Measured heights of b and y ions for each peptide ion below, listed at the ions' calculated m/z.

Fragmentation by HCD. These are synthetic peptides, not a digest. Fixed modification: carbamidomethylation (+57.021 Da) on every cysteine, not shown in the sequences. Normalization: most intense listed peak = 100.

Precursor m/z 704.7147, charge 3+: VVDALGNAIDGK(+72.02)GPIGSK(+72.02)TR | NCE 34
175.119:9% "y1"
199.144:10% "b2"
276.167:6% "y2"
310.672:1% "y5²⁺"
314.171:15% "b3"
367.214:1% "y6²⁺"
385.208:11% "b4"
415.740:16% "y7²⁺"
444.251:6% "y8²⁺"
476.283:6% "y3"
498.292:4% "b5"
544.309:1% "y9²⁺"
555.314:2% "b6"
563.315:17% "y4"
613.325:1% "b12²⁺"
620.336:100% "y5"
669.357:4% "b7"
722.394:1% "y13²⁺"
733.420:21% "y6"
740.394:15% "b8"
830.473:56% "y7"
853.478:4% "b9"
887.495:85% "y8"
968.505:2% "b10"
969.513:2% "b19²⁺"
1025.526:2% "b11"
1087.611:5% "y9"
1144.632:17% "y10"
1259.659:24% "y11"
1282.664:1% "b13"
1372.743:5% "y12"
1443.780:2% "y13"
1614.845:1% "y15"

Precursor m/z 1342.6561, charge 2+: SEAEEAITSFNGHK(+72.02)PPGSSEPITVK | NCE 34
147.113:11% "y1"
217.082:10% "b2"
246.181:4% "y2"
288.119:10% "b3"
347.229:20% "y3"
417.162:10% "b4"
546.204:8% "b5"
557.366:39% "y5"
617.241:20% "b6"
730.325:5% "b7"
917.494:5% "y9"
1014.547:10% "y10"
1111.599:100% "y11"
1311.715:11% "y12"
1373.597:14% "b13"
1573.713:14% "b14"

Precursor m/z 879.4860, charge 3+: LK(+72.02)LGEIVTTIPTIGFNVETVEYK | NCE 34
147.113:10% "y1"
310.176:25% "y2"
314.207:45% "b2"
363.723:4% "b6²⁺"
413.258:9% "b7²⁺"
427.292:21% "b3"
439.219:12% "y3"
463.781:6% "b8²⁺"
484.313:9% "b4"
538.287:9% "y4"
613.356:50% "b5"
639.335:18% "y5"
726.440:100% "b6"
748.885:17% "y13²⁺"
768.377:24% "y6"
825.508:36% "b7"
828.485:2% "b15²⁺"
867.446:14% "y7"
926.556:5% "b8"
981.489:21% "y8"
1027.603:5% "b9"
1128.557:21% "y9"
1185.579:62% "y10"
1298.663:20% "y11"
1399.710:13% "y12"
1496.763:91% "y13"

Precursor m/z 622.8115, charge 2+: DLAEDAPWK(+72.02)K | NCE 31
147.113:29% "y1"
229.118:100% "b2"
300.155:26% "b3"
347.229:21% "y2"
351.203:2% "y5²⁺"
429.198:4% "b4"
508.756:1% "y8²⁺"
533.308:11% "y3"
544.225:1% "b5"
565.298:1% "y9²⁺"
615.262:1% "b6"
630.361:57% "y4"
701.398:35% "y5"
816.425:23% "y6"
898.394:2% "b8"
945.468:26% "y7"
1016.505:40% "y8"
1098.510:1% "b9"